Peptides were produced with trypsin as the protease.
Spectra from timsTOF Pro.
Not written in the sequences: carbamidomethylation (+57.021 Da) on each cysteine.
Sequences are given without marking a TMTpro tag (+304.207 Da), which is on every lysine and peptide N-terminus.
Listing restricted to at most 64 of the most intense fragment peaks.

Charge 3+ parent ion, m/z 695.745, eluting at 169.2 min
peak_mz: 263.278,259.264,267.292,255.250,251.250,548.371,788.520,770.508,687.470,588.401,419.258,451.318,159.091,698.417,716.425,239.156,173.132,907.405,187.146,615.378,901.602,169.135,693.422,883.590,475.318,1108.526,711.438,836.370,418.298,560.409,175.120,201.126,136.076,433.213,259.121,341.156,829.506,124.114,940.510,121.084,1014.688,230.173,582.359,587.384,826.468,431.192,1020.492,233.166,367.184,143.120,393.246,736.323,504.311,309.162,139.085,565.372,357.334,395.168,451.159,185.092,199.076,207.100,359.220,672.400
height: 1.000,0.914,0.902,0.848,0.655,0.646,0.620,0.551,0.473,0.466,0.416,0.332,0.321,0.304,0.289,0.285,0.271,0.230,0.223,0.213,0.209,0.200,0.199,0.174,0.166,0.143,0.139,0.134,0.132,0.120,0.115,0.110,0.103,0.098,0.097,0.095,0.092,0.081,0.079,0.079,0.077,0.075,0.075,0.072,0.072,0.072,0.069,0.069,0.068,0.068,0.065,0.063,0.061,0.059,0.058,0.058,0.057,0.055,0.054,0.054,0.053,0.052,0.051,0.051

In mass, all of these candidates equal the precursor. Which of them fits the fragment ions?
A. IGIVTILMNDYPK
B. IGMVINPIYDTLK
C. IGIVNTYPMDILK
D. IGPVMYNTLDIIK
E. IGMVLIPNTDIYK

It is A, IGIVTILMNDYPK. b and y ions with a match: 12 for A, 3 for B, 5 for C, 3 for D and 3 for E.

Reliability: high
Peak assignments: 136.08 imm(Y), 418.30 b1, 451.32 y1, 475.32 b2, 548.37 y2, 560.41 a3, 588.40 b3, 687.47 b4, 693.42 y3-H2O, 711.44 y3, 770.51 b5-H2O, 788.52 b5, 826.47 y4, 883.59 b6-H2O, 901.60 b6, 940.51 y5, 1014.69 b7